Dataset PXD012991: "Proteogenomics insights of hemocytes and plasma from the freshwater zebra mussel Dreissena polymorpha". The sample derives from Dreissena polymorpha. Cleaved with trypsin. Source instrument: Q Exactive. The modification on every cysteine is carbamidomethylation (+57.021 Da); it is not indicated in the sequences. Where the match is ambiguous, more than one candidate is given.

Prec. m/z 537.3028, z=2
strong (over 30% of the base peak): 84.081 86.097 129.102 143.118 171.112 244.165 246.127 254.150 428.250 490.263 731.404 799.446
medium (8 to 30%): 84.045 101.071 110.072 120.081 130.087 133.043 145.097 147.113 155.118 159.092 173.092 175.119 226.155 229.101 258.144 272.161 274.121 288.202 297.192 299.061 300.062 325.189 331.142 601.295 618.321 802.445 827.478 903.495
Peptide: GLTALQSQQK (99%)
PTMs: none
Chemical formula: C45H80N14O16
Bonds covered: 6 of 9
Measured neutral mass: 1072.591 Da
Order taken from the database: G1-L2, S7-Q9
What each peak is: 84.05 = immonium Q-NH3, 84.08 = immonium K-NH3, 86.10 = immonium L/I, 101.07 = immonium Q, 129.10 = y(1)-H2O, 130.09 = y(1)-NH3, 143.12 = a(2), 145.10 = internal TA-CO, 147.11 = y(1), 171.11 = b(2), 173.09 = internal TA, 244.17 = a(3), 254.15 = b(3)-H2O, 258.14 = y(2)-NH3, 272.16 = b(3), 325.19 = b(4)-H2O, 490.26 = y(4), 601.30 = y(5)-NH3, 618.32 = y(5), 731.40 = y(6), 802.45 = y(7), 903.50 = y(8)